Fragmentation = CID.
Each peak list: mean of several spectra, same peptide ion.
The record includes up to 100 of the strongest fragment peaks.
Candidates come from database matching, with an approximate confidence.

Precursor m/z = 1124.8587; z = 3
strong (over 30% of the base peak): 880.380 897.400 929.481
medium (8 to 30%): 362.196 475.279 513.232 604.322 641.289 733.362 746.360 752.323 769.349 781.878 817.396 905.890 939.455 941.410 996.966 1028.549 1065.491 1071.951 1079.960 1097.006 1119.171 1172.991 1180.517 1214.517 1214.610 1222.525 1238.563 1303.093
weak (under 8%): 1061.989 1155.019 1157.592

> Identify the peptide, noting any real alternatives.
QQQQQQQPADAEDPFAANYGEVPVEEIQSK
Confidence in the match: 0.99

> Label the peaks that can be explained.
362.196 is y3 | 475.279 is y4 | 513.232 is b4 | 604.322 is y5 | 641.289 is b5 | 733.362 is y6 | 746.360 is y13 2+ | 752.323 is b6-NH3 | 769.349 is b6 | 781.878 is y14 2+ | 817.396 is y15 2+ | 880.380 is b7-NH3 | 897.400 is b7 | 929.481 is y8 | 939.455 is y17 2+ | 996.966 is y18 2+ | 1028.549 is y9 | 1065.491 is b9 | 1097.006 is y20 2+ | 1119.171 is p-NH3 3+ | 1157.592 is y10 | 1180.517 is b10 | 1214.610 is y11 | 1238.563 is y23 2+